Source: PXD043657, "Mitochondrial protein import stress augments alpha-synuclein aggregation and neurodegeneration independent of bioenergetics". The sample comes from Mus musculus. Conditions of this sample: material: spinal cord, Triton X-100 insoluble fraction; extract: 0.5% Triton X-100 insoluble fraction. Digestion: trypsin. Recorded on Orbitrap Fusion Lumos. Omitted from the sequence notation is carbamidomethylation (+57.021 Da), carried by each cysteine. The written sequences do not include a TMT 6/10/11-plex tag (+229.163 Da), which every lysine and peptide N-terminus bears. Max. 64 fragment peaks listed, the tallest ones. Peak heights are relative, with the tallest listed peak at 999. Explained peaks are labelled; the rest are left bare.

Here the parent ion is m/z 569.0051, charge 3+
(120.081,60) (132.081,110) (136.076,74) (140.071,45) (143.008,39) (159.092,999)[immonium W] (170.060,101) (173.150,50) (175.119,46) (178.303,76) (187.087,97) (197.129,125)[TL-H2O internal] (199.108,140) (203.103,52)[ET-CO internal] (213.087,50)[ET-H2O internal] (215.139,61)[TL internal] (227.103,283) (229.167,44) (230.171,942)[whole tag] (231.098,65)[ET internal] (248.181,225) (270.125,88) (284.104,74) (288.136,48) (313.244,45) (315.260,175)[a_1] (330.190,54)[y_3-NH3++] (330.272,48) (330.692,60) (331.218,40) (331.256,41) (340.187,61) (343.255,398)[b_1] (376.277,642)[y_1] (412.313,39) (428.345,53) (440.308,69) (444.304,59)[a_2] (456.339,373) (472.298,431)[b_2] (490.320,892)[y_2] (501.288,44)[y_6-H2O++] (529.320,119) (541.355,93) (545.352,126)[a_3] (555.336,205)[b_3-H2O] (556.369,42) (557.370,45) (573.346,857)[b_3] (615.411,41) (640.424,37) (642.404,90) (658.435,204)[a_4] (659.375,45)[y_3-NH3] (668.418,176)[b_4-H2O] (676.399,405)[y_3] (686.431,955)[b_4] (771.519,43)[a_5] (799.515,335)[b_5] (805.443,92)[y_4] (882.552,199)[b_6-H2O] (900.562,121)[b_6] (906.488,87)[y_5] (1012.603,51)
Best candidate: IETLLTEWNK, probability 0.99
PTMs: only the fixed ones | Molecular formula: C73[13C]8H131N15[15N]2O22 | Precursor mass error: +4.2 ppm | Matched intensity: 75% | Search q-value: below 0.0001 | Residues whose order the peaks leave open: none